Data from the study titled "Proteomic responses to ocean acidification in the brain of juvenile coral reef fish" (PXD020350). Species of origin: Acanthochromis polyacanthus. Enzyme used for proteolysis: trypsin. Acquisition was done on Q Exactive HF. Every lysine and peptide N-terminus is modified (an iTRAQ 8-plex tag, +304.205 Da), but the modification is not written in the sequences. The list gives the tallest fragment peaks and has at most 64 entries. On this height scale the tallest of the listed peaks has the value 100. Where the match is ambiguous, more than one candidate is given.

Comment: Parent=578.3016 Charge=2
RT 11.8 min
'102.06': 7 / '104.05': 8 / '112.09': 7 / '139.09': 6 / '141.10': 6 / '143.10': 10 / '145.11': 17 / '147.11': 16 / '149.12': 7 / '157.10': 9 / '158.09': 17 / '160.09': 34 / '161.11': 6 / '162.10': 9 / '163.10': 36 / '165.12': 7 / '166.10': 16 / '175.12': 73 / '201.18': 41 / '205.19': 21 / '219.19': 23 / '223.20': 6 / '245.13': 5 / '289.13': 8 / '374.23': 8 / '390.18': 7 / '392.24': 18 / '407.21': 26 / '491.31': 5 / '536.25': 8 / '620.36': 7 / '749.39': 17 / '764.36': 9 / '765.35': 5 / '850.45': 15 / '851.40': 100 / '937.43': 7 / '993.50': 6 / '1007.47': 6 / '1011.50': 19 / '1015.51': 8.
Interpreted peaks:
- y1, 175.12
- y3, 407.21
- y4, 536.25
- y6, 764.36
- b1, 392.24
- b2, 491.31
- b3, 620.36
- b4, 749.39
- b5, 850.45
- y1-NH3, 158.09
- y2-NH3, 289.13
- y3-NH3, 390.18
- immonium E, 102.06
- immonium M, 104.05
- immonium R-NH3, 112.09
Likeliest peptide: SVEETMR
Estimated confidence: very high, 99%
Alternative assignments: none in contention
Modifications: only the fixed ones | Elemental formula: C40[13C]7H82N13[15N]O17S | Monoisotopic mass: 1154.5908 Da | Share of listed intensity explained: 35% | Cleavages seen: 6 of 6 | Source protein: Peroxiredoxin-1 (A0A3Q1GHG5) | Taxon: Acanthochromis polyacanthus | Residues whose order the peaks leave open: none